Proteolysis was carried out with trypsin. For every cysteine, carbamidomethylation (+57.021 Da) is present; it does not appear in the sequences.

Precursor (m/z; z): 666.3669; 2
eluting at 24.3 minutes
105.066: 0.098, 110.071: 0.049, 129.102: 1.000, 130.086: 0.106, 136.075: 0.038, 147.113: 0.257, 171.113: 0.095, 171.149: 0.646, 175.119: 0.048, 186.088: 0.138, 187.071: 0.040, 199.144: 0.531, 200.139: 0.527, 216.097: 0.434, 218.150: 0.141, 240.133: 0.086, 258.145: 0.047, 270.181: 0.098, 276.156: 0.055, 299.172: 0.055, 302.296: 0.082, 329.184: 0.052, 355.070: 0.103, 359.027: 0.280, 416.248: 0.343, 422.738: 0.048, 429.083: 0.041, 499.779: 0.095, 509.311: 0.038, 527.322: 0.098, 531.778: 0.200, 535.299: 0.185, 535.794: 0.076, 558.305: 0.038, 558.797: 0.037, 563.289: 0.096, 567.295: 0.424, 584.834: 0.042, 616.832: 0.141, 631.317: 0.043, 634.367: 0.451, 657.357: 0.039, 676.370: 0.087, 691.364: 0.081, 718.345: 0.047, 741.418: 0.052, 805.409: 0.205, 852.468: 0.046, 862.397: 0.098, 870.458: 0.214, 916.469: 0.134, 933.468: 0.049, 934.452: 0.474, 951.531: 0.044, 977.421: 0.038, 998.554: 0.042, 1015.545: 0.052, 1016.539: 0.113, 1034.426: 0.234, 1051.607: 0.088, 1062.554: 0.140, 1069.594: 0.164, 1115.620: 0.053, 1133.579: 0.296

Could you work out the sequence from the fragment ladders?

Charge 2+ and m/z 666.3669 put the neutral mass of the precursor at 1330.719 Da.

y ladder, read from the C-terminal end, beginning with water plus a proton (19.018):
y1 147.113: +128.095 = K
y2 218.150: +71.037 = A
y4 416.248: +198.098 = a gap consistent with P + T
y5 563.289: +147.041 = M(+15.99)
y6 676.370: +113.081 = L/I
y7 805.409: +129.039 = E
y8 934.452: +129.043 = E
y9 1062.554: +128.102 = K
y10 1133.579: +71.025 = A
Delta mass, final y ion to intact peptide (MH+): 198.15 = possibly V + V

Starting from a proton (1.007), the b series reads from the N-terminus:
b2 199.144: +198.137 = possibly V + V
b3 270.181: +71.037 = A
b5 527.322: +257.141 = a gap consistent with E + K, or R + T
b 916.469: +389.147 = an unassigned stretch

Sequence with mass gaps: (198.137 Da)AKEELM[Oxidation](198.098 Da)AK. Any L could be I.

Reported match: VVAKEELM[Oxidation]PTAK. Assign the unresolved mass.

Gap 198.137 -> VV (198.137)
Gap 198.098 -> PT (198.100)
Calculated mass 1330.717 Da; observed 1330.719 Da.

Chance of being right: 99%
Explained peaks: y1-H2O at 129.102 | y1-NH3 at 130.086 | y1 at 147.113 | int(VA) at 171.113 | a2 at 171.149 | b2 at 199.144 | y2-H2O at 200.139 | y2 at 218.150 | int(KE-H2O) at 240.133 | int(KE) at 258.145 | b3 at 270.181 | int(AKE) at 329.184 | y4 at 416.248 | y9-CH4SO 2+ at 499.779 | b5-H2O at 509.311 | b5 at 527.322 | y9 2+ at 531.778 | y10-CH4SO 2+ at 535.299 | y5 at 563.289 | y10 2+ at 567.295 | y11-CH4SO 2+ at 584.834 | y11 2+ at 616.832 | precursor-CH4SO 2+ at 634.367 | precursor-H2O 2+ at 657.357 | y6 at 676.370 | y7-CH4SO at 741.418 | y7 at 805.409 | y8-CH4SO at 870.458 | b8 at 916.469 | y8 at 934.452 | y9-CH4SO at 998.554 | y9 at 1062.554 | y10-CH4SO at 1069.594 | y10 at 1133.579